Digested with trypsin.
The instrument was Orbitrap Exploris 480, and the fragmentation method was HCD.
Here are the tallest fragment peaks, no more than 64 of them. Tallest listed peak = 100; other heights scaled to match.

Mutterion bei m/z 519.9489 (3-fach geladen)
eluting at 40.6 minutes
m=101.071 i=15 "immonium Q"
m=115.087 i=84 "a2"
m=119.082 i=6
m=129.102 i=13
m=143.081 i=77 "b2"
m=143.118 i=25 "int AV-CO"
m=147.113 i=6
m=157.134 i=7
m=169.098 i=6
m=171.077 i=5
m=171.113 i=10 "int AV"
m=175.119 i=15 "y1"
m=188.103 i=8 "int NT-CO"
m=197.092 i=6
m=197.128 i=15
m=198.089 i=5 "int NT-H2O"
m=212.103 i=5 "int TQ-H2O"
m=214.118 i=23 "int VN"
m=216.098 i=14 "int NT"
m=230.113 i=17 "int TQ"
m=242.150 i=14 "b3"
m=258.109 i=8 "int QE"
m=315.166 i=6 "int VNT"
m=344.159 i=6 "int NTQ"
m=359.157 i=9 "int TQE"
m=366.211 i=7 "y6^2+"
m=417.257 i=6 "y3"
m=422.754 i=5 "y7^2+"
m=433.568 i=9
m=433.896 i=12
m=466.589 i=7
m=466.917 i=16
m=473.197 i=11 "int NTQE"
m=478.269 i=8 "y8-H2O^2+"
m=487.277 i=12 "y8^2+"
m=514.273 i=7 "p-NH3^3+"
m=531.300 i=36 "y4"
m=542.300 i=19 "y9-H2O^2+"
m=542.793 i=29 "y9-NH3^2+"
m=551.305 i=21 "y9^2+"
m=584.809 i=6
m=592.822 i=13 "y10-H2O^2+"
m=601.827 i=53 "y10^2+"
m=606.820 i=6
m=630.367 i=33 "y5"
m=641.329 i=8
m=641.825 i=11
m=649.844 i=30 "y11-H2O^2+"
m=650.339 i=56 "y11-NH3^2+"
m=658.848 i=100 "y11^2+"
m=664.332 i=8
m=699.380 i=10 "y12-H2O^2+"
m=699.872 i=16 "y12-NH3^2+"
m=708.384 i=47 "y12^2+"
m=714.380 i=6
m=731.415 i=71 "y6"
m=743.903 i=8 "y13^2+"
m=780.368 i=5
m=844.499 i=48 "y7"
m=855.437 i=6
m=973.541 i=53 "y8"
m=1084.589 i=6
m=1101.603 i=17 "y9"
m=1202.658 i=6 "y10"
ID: AAVNTQELTVNNKR
Reliability: secure, 99%
Could also be: none found
PTMs: none
Chemical formula: C64H112N22O23
Calculated mass: 1556.8271 Da
Error: -1.4 ppm
Matched intensity: 86%
Bond coverage: 12 of 13
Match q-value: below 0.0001